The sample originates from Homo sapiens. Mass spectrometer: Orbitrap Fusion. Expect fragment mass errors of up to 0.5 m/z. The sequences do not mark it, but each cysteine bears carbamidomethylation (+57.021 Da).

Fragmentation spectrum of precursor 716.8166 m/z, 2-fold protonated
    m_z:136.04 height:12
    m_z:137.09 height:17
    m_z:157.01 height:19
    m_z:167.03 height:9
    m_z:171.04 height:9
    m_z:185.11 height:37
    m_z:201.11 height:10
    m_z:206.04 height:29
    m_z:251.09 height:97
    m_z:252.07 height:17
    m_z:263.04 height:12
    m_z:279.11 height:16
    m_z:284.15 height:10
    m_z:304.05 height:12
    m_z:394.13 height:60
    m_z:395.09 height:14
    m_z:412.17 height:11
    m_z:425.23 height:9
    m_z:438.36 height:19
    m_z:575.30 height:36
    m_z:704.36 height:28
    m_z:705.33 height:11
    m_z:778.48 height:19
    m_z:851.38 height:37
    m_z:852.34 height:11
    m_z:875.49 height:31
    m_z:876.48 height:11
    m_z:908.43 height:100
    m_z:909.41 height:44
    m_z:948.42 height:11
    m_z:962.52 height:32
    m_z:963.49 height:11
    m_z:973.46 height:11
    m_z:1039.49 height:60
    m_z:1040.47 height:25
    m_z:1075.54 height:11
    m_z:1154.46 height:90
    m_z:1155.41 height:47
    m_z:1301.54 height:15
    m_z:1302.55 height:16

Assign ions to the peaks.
{"imm. Y": 136.04, "y1-H2O": 167.03, "y1": 185.11, "a2": 251.09, "b2": 279.11, "y2": 284.15, "b3": 394.13, "b3 iso1": 395.09, "y3": 412.17, "y4": 575.30, "y5": 704.36, "y5 iso1": 705.33, "y6": 851.38, "y6 iso1": 852.34, "y7": 908.43, "y7 iso1": 909.41, "y8": 1039.49, "y8 iso1": 1040.47, "y9": 1154.46, "y9 iso1": 1155.41, "y10": 1301.54, "y10 iso1": 1302.55}

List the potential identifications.
MFDMGFEYQVR(+10)
Reliability: near certain
Also possible: nothing close